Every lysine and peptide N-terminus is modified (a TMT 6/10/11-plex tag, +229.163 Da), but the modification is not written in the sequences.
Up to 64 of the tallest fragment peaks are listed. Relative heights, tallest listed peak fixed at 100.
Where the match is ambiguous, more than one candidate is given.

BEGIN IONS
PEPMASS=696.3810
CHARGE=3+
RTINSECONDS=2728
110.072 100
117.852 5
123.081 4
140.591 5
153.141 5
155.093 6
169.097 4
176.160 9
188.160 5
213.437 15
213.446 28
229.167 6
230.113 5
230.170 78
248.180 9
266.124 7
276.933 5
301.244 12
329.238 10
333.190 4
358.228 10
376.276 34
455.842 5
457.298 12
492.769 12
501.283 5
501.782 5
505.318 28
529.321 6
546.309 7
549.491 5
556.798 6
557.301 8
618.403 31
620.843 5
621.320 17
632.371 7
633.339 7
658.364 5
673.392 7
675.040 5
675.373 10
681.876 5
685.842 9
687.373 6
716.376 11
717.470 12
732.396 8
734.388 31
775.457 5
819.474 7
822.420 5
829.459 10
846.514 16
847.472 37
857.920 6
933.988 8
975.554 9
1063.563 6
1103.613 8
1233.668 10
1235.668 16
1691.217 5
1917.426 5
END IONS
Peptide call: QSTSTLHQEEVLEK (confidence 99%)
Formula: C84[13C]8H153N21[15N]2O31
Explained intensity: 63%
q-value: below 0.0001
Protein match: Myomesin-1 (MYOM1, A0A9L0SLX0)
Residues: 234-247
Precursor neutral mass: 2086.121 Da
Order not fixed by the main ion series: S2-T3
Assignments: imm. H at 110.07 | intact tag at 230.17 | int HQ at 266.12 | b1+ at 358.23 | y1+ at 376.28 | b7++ at 492.77 | y2+ at 505.32 | b3+ at 546.31 | b8++ at 556.80 | b8++ isotope at 557.30 | y3+ at 618.40 | y8++ at 620.84 | b9++ at 621.32 | b4+ at 633.34 | b10++ at 685.84 | b5-H2O+ at 716.38 | y4+ at 717.47 | b5+ at 734.39 | a6+ at 819.47 | b6-H2O+ at 829.46 | y5+ at 846.51 | b6+ at 847.47 | y6+ at 975.55 | y7+ at 1103.61

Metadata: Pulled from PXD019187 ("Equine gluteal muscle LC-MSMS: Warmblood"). This sample is of Equus caballus origin. Sample conditions: strain: Warmblood; material: gluteus medius muscle; mixed groups: myofibrillar myopathy and control horses in one TMT10 set; extract: RIPA buffer protein extract, tryptic peptides. Proteins were subjected to digestion with trypsin. Source instrument: Q Exactive HF.